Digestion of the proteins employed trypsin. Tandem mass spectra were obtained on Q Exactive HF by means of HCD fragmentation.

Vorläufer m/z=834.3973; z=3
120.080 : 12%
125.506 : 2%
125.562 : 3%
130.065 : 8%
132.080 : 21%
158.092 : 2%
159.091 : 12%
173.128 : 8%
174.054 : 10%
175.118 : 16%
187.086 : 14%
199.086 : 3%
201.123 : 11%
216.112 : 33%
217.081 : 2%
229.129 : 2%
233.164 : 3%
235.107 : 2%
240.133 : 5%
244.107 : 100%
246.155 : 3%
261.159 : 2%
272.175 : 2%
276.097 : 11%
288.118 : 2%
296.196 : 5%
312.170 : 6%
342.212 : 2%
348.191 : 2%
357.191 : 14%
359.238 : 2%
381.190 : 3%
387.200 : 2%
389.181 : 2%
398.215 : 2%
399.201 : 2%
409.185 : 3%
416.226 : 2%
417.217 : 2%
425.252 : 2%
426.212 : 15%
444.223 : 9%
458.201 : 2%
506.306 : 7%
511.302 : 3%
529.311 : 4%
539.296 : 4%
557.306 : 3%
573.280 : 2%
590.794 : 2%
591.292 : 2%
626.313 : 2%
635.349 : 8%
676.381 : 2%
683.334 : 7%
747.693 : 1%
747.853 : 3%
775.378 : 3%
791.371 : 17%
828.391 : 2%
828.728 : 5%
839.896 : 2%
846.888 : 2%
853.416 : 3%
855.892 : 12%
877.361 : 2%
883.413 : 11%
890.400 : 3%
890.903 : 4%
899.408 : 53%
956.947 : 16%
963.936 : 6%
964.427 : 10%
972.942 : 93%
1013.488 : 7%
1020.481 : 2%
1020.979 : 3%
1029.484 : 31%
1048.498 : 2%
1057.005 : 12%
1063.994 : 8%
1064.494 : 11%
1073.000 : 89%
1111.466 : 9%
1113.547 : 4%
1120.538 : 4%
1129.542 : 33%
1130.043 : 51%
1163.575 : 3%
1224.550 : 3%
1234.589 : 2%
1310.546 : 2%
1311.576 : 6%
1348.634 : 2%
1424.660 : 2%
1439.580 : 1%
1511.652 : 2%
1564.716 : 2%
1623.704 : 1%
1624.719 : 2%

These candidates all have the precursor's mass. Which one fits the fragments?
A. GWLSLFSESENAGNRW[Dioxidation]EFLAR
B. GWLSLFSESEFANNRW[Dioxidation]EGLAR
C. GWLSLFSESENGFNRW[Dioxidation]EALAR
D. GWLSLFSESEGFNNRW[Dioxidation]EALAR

It's A: GWLSLFSESENAGNRW[Dioxidation]EFLAR. b and y ions with a match: 21 for A, 16 for B, 17 for C and 16 for D.

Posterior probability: 0.90
Labelled peaks: imm. F at 120.080; y1-NH3 at 158.092; imm. W at 159.091; int(LS-CO) at 173.128; y1 at 175.118; int(LS) at 201.123; a2 at 216.112; int(SE) at 217.081; y2-NH3 at 229.129; int(LF-CO) at 233.164; int(FS) at 235.107; b2 at 244.107; y2 at 246.155; int(LF) at 261.159; y3-NH3 at 342.212; int(SLF) at 348.191; b3 at 357.191; y3 at 359.238; int(WLS) at 387.200; a4 at 416.226; b4-H2O at 426.212; b4 at 444.223; y4 at 506.306; a5 at 529.311; b5-H2O at 539.296; b5 at 557.306; y9++ at 590.794; y9++ 13C at 591.292; y10++ at 626.313; y5 at 635.349; y11++ at 683.334; y12++ at 747.853; y13++ at 791.371; parent-H2O+++ at 828.391; parent-NH3+++ at 828.728; y14-H2O++ at 846.888; y6 at 853.416; y14++ at 855.892; y15-H2O++ at 890.400; y15-NH3++ at 890.903; y15++ at 899.408; y16-H2O++ at 963.936; y16-NH3++ at 964.427; y16++ at 972.942; y17-H2O++ at 1020.481; y17-NH3++ at 1020.979; y17++ at 1029.484; y18-H2O++ at 1063.994; y18-NH3++ at 1064.494; y18++ at 1073.000; y19-H2O++ at 1120.538; y19++ at 1129.542; y19++ 13C at 1130.043; y10-NH3 at 1234.589; y11-NH3 at 1348.634; y13-NH3 at 1564.716